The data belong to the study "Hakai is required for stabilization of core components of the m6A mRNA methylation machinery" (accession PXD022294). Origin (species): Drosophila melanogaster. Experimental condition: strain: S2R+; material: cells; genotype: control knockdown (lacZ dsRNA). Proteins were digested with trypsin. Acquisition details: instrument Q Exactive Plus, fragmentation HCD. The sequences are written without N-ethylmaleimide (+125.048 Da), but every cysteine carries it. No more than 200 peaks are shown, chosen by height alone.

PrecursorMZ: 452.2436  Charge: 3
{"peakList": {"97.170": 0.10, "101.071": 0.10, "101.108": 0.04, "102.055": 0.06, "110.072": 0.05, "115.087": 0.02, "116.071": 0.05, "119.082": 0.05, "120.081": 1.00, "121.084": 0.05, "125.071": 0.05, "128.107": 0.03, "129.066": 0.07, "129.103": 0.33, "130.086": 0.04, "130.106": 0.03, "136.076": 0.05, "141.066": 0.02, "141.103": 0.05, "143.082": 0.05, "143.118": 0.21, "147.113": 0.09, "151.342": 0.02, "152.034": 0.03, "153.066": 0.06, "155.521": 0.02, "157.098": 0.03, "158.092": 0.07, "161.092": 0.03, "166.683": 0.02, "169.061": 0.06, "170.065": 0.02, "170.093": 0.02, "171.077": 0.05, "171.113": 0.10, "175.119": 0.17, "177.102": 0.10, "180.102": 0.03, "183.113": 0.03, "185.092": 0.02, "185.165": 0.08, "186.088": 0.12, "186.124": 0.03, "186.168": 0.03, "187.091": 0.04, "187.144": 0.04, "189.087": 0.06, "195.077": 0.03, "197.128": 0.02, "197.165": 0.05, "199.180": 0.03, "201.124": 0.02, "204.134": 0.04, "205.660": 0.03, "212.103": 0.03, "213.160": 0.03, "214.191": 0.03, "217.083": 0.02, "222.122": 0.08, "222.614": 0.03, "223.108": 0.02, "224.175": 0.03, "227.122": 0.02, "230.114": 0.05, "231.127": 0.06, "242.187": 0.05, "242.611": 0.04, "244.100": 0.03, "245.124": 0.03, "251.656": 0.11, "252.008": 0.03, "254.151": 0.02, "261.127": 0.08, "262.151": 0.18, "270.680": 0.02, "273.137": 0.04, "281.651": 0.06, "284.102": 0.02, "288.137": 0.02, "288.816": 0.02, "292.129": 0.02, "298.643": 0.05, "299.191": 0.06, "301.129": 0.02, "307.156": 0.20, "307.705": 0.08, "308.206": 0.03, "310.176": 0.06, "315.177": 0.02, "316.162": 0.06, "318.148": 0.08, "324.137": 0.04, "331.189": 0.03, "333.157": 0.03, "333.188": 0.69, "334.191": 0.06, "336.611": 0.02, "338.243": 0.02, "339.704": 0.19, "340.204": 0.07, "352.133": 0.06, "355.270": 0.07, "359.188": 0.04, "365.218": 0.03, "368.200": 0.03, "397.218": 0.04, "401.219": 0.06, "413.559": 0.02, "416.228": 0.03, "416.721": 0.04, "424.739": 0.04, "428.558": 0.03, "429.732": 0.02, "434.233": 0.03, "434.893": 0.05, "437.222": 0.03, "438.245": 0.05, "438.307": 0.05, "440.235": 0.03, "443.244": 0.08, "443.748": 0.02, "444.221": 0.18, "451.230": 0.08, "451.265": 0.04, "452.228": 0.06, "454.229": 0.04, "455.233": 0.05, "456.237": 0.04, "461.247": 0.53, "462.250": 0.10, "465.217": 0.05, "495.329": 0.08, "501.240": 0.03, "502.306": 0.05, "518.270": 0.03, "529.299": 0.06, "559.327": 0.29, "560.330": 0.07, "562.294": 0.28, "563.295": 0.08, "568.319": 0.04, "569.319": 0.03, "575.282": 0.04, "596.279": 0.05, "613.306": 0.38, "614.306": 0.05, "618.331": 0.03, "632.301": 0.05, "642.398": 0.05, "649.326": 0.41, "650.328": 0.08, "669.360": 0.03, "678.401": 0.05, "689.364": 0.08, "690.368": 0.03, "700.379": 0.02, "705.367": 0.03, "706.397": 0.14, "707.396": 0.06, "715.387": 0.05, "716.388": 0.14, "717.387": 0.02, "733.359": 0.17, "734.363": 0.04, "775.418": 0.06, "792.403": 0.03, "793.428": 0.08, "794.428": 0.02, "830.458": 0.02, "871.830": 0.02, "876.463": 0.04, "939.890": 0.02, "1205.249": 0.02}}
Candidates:
* KILM[+15.9949]GFSTQASR (0.99)
Elemental formula: C58H99N17O18S | Calculated mass: 1353.7075 Da | Bonds covered: 10 of 11 | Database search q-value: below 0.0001 | Protein's organism: Drosophila melanogaster | Observed mass: 1353.709 Da
Labelled peaks:
ion	m/z
imm. Q	101.071
a1	101.108
imm. F	120.081
imm. F+i	121.084
y1-NH3	158.092
int(ST-CO)	161.092
int(ST-H2O)	171.077
y1	175.119
int(ST)	189.087
int(TQ-H2O)	212.103
a2	214.191
y4-H2O^2	222.122
y4-NH3^2	222.614
b2-H2O	224.175
int(TQ)	230.114
y4^2	231.127
b2	242.187
y2-NH3	245.124
b4^2	251.656
int(LM[+15.9949])	261.127
y2	262.151
y5-NH3^2	273.137
y5^2	281.651
int(GFS)	292.129
y3-H2O	315.177
y3-NH3	316.162
int(LM[+15.9949]G)	318.148
y3	333.188
y3+i	334.191
b3-NH3	338.243
int(M[+15.9949]GF)	352.133
b3	355.270
b7^2	397.218
b4-CH4SO	438.307
y4-NH3	444.221
y4	461.247
y4+i	462.250
int(LM[+15.9949]GF)	465.217
b5-CH4SO	495.329
b4	502.306
b5	559.327
b5+i	560.330
y5	562.294
y5+i	563.295
y6-NH3	632.301
b6-CH4SO	642.398
y6	649.326
y6+i	650.328
a6	678.401
b6-NH3	689.364
b6-NH3+i	690.368
b6	706.397
b6+i	707.396
b7-H2O	775.418
b7	793.428
b7+i	794.428
b8-H2O	876.463